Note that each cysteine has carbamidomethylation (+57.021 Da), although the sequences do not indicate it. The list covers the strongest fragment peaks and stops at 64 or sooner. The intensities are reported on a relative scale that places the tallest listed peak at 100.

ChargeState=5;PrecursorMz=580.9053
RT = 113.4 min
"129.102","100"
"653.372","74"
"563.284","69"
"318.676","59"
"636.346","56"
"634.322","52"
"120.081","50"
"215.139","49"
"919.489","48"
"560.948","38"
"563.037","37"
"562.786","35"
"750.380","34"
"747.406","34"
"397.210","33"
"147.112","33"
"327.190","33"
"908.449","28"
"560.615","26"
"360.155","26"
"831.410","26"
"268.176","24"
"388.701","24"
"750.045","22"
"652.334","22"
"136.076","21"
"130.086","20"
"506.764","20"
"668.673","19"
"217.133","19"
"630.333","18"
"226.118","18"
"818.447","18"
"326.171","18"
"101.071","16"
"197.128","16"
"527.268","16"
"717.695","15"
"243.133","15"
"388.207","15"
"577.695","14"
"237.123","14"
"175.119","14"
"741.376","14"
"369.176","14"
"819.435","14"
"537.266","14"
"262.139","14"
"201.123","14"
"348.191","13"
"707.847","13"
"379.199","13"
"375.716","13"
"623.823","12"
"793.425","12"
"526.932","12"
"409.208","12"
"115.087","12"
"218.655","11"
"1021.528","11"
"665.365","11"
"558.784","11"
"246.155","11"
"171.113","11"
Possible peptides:
#1 KRPVGDPFDVKTEQGPQIDQKQFDK (99%)
Mods: none; Molecular formula: C128H202N36O41; Calculated monoisotopic mass: 2899.4828 Da; Mass error: +2.5 ppm; Protein match: Retinaldehyde dehydrogenase 3 (ALDH1A3, P47895); Location: 340-364; Taxon: Homo sapiens; Stretches of unproven order: K1-D6, V10-K11, T12-Q14, P16-Q17
Interpreted peaks:
"129.102","100" "y1-H2O"
"653.372","74" "b6"
"563.284","69" "?"
"318.676","59" "b6-NH3²⁺"
"636.346","56" "b6-NH3"
"634.322","52" "?"
"120.081","50" "imm F"
"215.139","49" "?"
"919.489","48" "?"
"560.948","38" "?"
"563.037","37" "?"
"562.786","35" "?"
"750.380","34" "y19³⁺ isotope"
"747.406","34" "?"
"397.210","33" "y6²⁺"
"147.112","33" "y1"
"327.190","33" "b6²⁺"
"908.449","28" "y7"
"560.615","26" "?"
"360.155","26" "internal-DPF"
"831.410","26" "y14²⁺"
"268.176","24" "b2-NH3"
"388.701","24" "y6-NH3²⁺"
"750.045","22" "y19³⁺"
"652.334","22" "y11²⁺"
"136.076","21" "?"
"130.086","20" "y1-NH3"
"506.764","20" "b9²⁺"
"668.673","19" "y17³⁺"
"217.133","19" "?"
"630.333","18" "y16³⁺"
"226.118","18" "internal-PQ"
"818.447","18" "?"
"326.171","18" "?"
"101.071","16" "imm Q"
"197.128","16" "internal-PV"
"527.268","16" "?"
"717.695","15" "y18³⁺"
"243.133","15" "?"
"388.207","15" "y6-H2O²⁺"
"577.695","14" "?"
"237.123","14" "?"
"175.119","14" "?"
"741.376","14" "?"
"369.176","14" "internal-PVGD"
"819.435","14" "?"
"537.266","14" "y4"
"262.139","14" "y2"
"201.123","14" "?"
"348.191","13" "?"
"707.847","13" "y12-NH3²⁺"
"379.199","13" "?"
"375.716","13" "b7²⁺"
"623.823","12" "y10²⁺"
"793.425","12" "y6"
"526.932","12" "?"
"409.208","12" "y3"
"115.087","12" "?"
"218.655","11" "?"
"1021.528","11" "y8"
"665.365","11" "y5"
"558.784","11" "?"
"246.155","11" "?"
"171.113","11" "?"

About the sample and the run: Sample species: Homo sapiens. Conditions of this sample: material: cell line; strain: OVCA433. The protease here was trypsin. Fragmentation used: HCD.